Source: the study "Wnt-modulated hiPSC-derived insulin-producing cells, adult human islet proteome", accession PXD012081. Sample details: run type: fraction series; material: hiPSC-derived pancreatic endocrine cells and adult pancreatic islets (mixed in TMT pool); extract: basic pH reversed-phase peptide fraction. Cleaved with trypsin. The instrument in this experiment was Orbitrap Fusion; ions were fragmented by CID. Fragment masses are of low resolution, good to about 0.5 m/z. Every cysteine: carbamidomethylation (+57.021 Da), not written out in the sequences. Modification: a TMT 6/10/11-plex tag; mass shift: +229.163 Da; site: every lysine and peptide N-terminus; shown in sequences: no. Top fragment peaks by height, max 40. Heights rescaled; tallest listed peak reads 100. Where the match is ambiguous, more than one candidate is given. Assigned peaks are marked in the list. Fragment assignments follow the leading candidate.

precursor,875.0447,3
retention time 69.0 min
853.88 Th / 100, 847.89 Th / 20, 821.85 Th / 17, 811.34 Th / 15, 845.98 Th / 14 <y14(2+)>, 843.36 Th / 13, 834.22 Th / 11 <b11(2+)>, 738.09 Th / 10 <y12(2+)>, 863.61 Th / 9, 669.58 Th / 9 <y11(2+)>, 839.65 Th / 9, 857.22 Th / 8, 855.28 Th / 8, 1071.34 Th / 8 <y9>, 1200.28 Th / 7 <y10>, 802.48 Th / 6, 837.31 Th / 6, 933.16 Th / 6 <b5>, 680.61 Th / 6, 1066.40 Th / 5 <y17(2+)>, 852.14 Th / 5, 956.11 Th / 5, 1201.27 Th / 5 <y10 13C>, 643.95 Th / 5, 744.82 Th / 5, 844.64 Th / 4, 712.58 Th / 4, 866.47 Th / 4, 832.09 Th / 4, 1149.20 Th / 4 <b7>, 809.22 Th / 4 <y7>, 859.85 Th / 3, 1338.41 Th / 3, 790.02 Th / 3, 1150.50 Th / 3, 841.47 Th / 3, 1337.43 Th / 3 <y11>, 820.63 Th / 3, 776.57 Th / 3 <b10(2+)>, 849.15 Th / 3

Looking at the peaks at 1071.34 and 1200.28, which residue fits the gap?
The residue matching the gap of 128.94 is glutamate (E), residue mass 129.04.

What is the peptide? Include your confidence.
1. M(ox)DYYDSEHHEDFEFISGTR [99%]

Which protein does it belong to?
Bifunctional 3'-phosphoadenosine 5'-phosphosulfate synthase 1 (PAPSS1, O43252), residues 572 to 590.